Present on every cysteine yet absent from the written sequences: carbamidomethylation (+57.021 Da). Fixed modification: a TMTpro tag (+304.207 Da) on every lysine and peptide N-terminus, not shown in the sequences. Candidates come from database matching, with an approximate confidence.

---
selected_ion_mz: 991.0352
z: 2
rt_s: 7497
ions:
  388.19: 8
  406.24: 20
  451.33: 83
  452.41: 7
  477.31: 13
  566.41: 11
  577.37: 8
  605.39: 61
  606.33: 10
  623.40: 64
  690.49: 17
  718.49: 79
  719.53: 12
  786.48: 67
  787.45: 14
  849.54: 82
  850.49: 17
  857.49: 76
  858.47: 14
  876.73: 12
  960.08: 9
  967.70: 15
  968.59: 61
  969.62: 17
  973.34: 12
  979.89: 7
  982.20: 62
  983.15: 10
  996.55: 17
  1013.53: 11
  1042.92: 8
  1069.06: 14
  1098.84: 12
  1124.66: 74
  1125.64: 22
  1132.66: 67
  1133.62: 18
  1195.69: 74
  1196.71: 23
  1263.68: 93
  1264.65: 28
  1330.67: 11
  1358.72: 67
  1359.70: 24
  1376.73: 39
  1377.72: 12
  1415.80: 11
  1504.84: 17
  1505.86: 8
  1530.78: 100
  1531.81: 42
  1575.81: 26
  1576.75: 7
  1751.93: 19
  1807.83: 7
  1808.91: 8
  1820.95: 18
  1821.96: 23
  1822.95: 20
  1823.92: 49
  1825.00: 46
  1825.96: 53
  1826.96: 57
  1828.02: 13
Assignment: TAQIMFQAYGDK
Confidence in the match: almost certain
Chemical formula: C77[13C]14H143N17[15N]4O25S | Calculated mass: 1980.0636 Da | Mass error: -3.9 ppm | Matched intensity: 72% | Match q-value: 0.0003 | Source protein: Acetyl-CoA carboxylase 1 (ACACA, Q13085)
Explained peaks: 406.24 b1, 451.33 y1, 452.41 y1 13C, 477.31 b2, 566.41 y2, 577.37 a3, 605.39 b3, 623.40 y3, 690.49 a4, 718.49 b4, 719.53 b4 13C, 786.48 y4, 787.45 y4 13C, 849.54 b5, 850.49 b5 13C, 857.49 y5, 858.47 y5 13C, 982.20 p-H2O^2+, 996.55 b6, 1124.66 b7, 1125.64 b7 13C, 1132.66 y7, 1133.62 y7 13C, 1195.69 b8, 1196.71 b8 13C, 1263.68 y8, 1264.65 y8 13C, 1358.72 b9, 1376.73 y9, 1377.72 y9 13C, 1415.80 b10, 1504.84 y10, 1505.86 y10 13C, 1530.78 b11, 1531.81 b11 13C, 1575.81 y11, 1576.75 y11 13C

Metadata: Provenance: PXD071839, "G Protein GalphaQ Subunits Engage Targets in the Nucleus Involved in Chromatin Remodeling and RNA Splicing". Origin (species): Homo sapiens. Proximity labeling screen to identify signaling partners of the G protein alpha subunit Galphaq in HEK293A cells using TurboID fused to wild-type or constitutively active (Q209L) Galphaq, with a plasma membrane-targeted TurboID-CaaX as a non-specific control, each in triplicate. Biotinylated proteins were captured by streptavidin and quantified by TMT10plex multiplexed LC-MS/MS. Sample conditions: strain: HEK293A; material: cells; extract: streptavidin pulldown of biotinylated proteins; multiplexed conditions: Galphaq(Q209L)-TurboID, Galphaq(wild type)-TurboID, TurboID-CaaX control. Protease used: trypsin. Run on Orbitrap Fusion, fragmented with CID. Fragment m/z values are accurate only to about 0.5.